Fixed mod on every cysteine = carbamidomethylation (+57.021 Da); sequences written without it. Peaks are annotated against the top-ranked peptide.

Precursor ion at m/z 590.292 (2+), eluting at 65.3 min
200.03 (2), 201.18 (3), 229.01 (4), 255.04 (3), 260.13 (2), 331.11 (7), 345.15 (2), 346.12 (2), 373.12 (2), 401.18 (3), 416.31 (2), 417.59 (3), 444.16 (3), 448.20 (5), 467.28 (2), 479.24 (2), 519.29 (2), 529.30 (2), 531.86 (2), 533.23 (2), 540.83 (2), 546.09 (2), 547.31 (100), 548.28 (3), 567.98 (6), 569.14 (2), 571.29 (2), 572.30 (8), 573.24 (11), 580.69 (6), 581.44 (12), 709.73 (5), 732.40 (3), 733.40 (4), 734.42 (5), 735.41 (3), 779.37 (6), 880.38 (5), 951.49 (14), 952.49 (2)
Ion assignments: y8 (951.49) | p-H2O^2 (581.44) | y6 (779.37) | y7 (880.38) | b2 (229.01) | a2 (201.18) | b4 (401.18) | y8+i (952.49) | a4 (373.12) | y4 (479.24)
Candidate sequences:
- VEATWNFANK	firm, 99%
PTMs: none
Calculated monoisotopic mass: 1178.5720 Da
Matched intensity: 21%
Cleavages seen: 4 of 9
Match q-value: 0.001
Protein: Valine--tRNA ligase (valS, A0A7V9Z428)
Species: Thermaerobacillus caldiproteolyticus
Observed mass: 1178.569 Da
Residues whose order the peaks leave open: V1-E2, W5-N6, F7-K10

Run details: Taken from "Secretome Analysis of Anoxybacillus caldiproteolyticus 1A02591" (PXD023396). Taxon: Thermaerobacillus caldiproteolyticus. The sample: strain: 1A02591; material: culture supernatant (secretome); medium: casein medium (0.3% casein, 0.2% yeast extract, artificial seawater, pH 7.5); time: 12 h growth at 55°C; extract: TCA/acetone precipitated proteins, trypsin digest; genome: JAEILW000000000. Proteins were digested with trypsin. These are CID spectra acquired on LTQ Orbitrap Elite. Fragments were measured at unit resolution, so match them within 0.5 m/z.